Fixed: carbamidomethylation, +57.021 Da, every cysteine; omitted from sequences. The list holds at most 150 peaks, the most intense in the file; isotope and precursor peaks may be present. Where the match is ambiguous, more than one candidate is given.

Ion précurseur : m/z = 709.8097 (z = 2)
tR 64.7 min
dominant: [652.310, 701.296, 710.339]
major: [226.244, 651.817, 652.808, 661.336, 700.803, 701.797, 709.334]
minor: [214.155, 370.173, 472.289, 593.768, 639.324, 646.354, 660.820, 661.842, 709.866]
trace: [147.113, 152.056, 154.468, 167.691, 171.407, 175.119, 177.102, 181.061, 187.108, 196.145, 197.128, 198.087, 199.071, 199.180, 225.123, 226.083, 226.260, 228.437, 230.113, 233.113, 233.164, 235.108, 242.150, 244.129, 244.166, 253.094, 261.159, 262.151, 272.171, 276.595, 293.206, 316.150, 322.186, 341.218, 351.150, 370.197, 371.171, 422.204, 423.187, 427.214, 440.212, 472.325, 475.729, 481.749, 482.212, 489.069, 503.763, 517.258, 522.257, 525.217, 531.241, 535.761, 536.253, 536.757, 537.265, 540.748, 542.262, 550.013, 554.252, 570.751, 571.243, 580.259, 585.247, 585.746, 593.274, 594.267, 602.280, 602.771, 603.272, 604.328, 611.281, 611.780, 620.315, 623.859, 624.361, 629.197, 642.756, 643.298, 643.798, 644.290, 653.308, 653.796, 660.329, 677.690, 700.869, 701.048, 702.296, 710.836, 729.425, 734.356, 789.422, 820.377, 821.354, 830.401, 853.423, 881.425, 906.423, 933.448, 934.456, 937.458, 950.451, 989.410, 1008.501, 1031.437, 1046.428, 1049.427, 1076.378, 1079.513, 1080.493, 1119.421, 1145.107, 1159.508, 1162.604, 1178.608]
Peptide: QLES(ph)FNHLHDV
Est. probability: 99%
Mods: phosphorylation on S4
Formula: C59H88N17O22P
Calculated mass: 1417.6027 Da
Precursor error: +1.5 ppm
Measured neutral mass: 1417.605 Da
Stretches of unproven order: Q1-L2, E3-S4, H7-L8, D10-V11
Fragment ions: [(233.113, "y2+"), (370.173, "y3+"), (620.315, "y5+"), (734.356, "y6+"), (881.425, "y7+"), (242.150, "b2+"), (950.451, "y8-H3PO4+"), (475.729, "y8-H3PO4++"), (225.123, "b2-NH3+"), (440.212, "b4-H3PO4+"), (1031.437, "b8-H2O+"), (585.247, "b9-NH3++"), (602.280, "b10-H3PO4++"), (642.756, "b10-NH3++"), (214.155, "a2+"), (660.820, "prec-H3PO4++"), (700.803, "prec-H2O++"), (701.296, "prec-NH3++"), (585.746, "b9-NH3++ isotope"), (701.797, "prec-NH3++ isotope"), (702.296, "prec-NH3++ 2nd isotope")]

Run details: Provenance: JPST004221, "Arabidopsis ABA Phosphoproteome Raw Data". The sample material stems from Arabidopsis thaliana. The study tracks how the Arabidopsis phosphoproteome responds to abscisic acid over time in shoots and roots. Two-week-old wild-type Col-0 seedlings were treated with 50 µM ABA for 0, 15, 30 and 90 min, with three independent biological replicates per condition. The sample: strain: Col-0; genotype: wild type; material: root; treatment: abscisic acid (ABA); dose: 50 µM; time: 0 min; extract: phosphopeptide enrichment (HAMMOC). Cleaved with trypsin. The instrument was Q Exactive, and the fragmentation method was HCD.